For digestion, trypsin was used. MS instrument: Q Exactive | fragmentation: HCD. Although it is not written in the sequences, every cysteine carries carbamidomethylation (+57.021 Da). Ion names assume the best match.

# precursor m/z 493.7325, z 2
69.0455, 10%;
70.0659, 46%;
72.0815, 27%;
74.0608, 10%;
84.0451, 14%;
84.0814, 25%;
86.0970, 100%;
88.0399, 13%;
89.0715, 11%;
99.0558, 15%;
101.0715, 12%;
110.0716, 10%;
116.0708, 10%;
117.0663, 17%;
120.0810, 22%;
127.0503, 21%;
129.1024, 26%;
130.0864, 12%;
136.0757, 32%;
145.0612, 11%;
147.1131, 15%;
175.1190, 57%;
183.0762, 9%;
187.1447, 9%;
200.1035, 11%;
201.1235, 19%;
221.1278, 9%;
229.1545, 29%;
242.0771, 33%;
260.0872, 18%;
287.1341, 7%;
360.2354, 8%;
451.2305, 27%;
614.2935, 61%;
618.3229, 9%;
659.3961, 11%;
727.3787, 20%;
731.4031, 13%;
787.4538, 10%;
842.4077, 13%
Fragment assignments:
| m/z | ion |
|---|---|
| 175.1190 | y1 |
| 451.2305 | y3 |
| 614.2935 | y4 |
| 727.3787 | y5 |
| 842.4077 | y6 |
| 145.0612 | b2 |
| 260.0872 | b3 |
| 287.1341 | y2-17 |
| 127.0503 | b2-18 |
| 242.0771 | b3-18 |
| 117.0663 | a2 |
| 84.0451 | E-18 immonium |
| 86.0970 | L/I immonium |
| 88.0399 | D immonium |
| 120.0810 | F immonium |
| 136.0757 | Y immonium |
Top candidate: GSDLYFER
Posterior probability: 99%
Modified residues: none | Elemental formula: C44H63N11O15 | Theoretical neutral mass: 985.4505 Da | Share of listed intensity explained: 56% | Cleavages seen: 5 of 7 | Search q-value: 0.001 | Order not fixed by the main ion series: G1-S2, F6-E7